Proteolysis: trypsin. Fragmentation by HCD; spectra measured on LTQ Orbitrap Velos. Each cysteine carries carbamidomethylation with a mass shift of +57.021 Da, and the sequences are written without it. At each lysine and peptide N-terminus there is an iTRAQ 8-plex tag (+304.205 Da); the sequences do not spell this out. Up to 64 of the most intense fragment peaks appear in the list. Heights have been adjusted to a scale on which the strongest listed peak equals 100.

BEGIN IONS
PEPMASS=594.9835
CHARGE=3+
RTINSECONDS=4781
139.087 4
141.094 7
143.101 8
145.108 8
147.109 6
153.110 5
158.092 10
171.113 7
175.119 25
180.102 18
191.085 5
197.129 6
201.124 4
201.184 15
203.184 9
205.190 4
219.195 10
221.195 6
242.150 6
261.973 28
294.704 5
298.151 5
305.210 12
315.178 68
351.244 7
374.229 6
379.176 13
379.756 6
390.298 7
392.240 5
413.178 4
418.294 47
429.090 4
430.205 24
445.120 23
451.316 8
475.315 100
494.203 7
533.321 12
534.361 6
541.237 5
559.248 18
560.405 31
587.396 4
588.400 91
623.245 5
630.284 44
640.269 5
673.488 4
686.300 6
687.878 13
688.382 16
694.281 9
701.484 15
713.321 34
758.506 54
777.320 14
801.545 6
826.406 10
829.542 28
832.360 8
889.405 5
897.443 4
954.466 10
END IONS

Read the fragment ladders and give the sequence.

Precursor m/z 594.9835, charge 3+, neutral mass 1781.929 Da.

y-ion ladder, read starting at the C-terminus, from H2O plus a proton (19.018):
y1 175.119: +156.101 = R
y3 379.176: +204.057 = maybe G + M(+15.99); order not shown
y4 494.203: +115.027 = D
y5 623.245: +129.042 = E
y6 694.281: +71.036 = A
From the last y ion to the intact peptide (MH+): 1088.65 = residues not identified by this step

The b series is read from the N-terminus and starts from a proton (1.007):
b1 418.294: +417.287 = L/I with the terminal +304.21
b2 475.315: +57.021 = G
b3 588.400: +113.085 = L/I
b4 701.484: +113.084 = L/I
b5 758.506: +57.022 = G
b6 829.542: +71.036 = A

Between the cleavages of b 829.542 and y 694.281, by the precursor mass: 260.12 = maybe L/I + M(+15.99), or P + Y; order not shown

These steps get as far as LGLLGA<260.12>AED<204.057>R, leaving the gaps open. Mass does not tell L from I, so L stands for either.

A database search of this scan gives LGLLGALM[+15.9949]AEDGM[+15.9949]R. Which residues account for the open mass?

260.12: LM[+15.9949], 260.119 by calculation
204.057: GM[+15.9949], 204.057 by calculation
Its calculated mass is 1781.932 Da, and the precursor gives 1781.929.

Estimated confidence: 99%
Assigned peaks:
y1	175.119
y3	379.176
y4	494.203
y5	623.245
y6	694.281
b1	418.294
b2	475.315
b3	588.400
b4	701.484
b5	758.506
b6	829.542
y1-NH3	158.092
y3-CH4SO	315.178
y4-CH4SO	430.205
y5-CH4SO	559.248
y6-CH4SO	630.284
y7-CH4SO	777.320
a1	390.298
a3	560.405
a4	673.488
a6	801.545
int. GL	171.113
int. LGA	242.150
whole tag	305.210